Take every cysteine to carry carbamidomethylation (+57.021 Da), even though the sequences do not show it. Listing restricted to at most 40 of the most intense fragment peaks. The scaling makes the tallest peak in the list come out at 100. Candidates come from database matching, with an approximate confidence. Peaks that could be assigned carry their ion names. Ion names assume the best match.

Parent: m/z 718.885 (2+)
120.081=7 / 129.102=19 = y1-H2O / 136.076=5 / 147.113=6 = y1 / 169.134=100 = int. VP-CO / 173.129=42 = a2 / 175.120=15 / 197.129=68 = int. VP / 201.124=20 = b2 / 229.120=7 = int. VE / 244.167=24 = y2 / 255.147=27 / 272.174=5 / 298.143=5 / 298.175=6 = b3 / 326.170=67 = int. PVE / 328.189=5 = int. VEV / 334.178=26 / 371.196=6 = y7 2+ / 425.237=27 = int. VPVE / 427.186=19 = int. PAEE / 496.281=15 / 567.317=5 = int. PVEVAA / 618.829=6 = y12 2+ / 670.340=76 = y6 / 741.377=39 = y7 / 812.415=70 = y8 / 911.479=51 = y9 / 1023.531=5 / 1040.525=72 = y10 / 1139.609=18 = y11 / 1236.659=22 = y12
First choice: TVPVEVAAPAEEPK
Probability correct: 0.99
Other contenders: none close
Mods: none; Monoisotopic mass: 1435.7559 Da; Bonds covered: 9 of 13; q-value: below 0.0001; Organism: Solanum lycopersicum; Measured neutral mass: 1435.755 Da

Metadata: Source species: Solanum lycopersicum. Sample conditions: strain: Micro-Tom; material: stamens from 10 mm floral buds. The proteins underwent trypsin digestion. These spectra were measured on Q Exactive.